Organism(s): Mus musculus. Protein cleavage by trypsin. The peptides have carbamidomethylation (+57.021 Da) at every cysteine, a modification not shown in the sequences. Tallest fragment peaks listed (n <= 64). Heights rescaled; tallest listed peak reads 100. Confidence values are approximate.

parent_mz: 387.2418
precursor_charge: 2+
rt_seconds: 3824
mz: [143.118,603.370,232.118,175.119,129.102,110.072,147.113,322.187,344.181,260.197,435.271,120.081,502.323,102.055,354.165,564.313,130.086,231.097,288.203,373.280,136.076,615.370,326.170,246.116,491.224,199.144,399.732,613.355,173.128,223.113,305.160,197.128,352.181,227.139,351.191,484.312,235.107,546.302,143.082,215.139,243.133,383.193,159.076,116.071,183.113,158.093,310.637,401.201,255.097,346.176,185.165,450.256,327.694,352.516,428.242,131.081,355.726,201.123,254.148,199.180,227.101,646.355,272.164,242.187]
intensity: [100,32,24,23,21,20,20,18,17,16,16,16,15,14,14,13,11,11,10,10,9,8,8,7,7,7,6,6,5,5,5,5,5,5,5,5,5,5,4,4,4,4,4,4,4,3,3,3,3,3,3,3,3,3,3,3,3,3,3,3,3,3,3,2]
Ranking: {"LSAELLK": 0.65, "something else": 0.35}
Peak annotations:
m/z 129.102: y1-H2O
m/z 147.113: y1
m/z 322.187: y6-NH3++
m/z 260.197: y2
m/z 502.323: y4
m/z 102.055: imm(E)
m/z 130.086: y1-NH3
m/z 373.280: y3
m/z 173.128: a2
m/z 484.312: y4-H2O
m/z 383.193: b4-H2O
m/z 183.113: b2-H2O
m/z 401.201: b4
m/z 201.123: b2
m/z 254.148: b3-H2O
m/z 272.164: b3
m/z 242.187: y2-H2O